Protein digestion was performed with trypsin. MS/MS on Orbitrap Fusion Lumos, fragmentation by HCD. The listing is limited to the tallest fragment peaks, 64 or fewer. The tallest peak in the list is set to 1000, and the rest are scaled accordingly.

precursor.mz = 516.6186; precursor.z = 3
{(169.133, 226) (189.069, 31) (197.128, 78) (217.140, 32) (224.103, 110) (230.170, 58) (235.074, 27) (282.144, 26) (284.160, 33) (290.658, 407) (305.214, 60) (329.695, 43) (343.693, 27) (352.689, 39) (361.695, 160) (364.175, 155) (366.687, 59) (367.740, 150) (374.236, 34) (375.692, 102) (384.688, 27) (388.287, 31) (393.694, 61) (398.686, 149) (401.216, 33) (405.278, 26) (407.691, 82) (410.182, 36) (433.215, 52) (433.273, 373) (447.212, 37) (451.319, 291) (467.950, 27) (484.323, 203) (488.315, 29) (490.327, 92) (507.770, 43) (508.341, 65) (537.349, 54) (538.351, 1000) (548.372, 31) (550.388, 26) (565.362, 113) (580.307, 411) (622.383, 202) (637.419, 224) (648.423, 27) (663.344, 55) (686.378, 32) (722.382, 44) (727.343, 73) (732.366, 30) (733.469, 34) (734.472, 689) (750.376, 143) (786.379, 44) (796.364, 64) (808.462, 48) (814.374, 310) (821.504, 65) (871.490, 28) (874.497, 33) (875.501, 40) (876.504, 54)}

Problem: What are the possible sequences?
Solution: (+304.21)-QM(+15.99)M(+15.99)SPVSK(+304.21)
Probability: 0.99

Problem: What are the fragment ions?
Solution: 451.319 y1, 538.351 y2, 637.419 y3, 734.472 y4, 367.740 y4(2+), 821.504 y5, 433.273 b1, 580.307 b2, 727.343 b3, 814.374 b4, 663.344 b3-CH4SO, 750.376 b4-CH4SO, 796.364 b4-H2O, 405.278 a1, 786.379 a4, 169.133 PV-CO internal, 197.128 PV internal, 235.074 M(+15.99)S internal, 284.160 SPV internal, 305.214 intact tag

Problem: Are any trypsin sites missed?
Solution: None were missed.

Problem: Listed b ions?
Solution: b1, b2, b3 and b4.

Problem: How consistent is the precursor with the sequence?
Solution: Against the calculated m/z of 516.6188, the error is -0.3 ppm.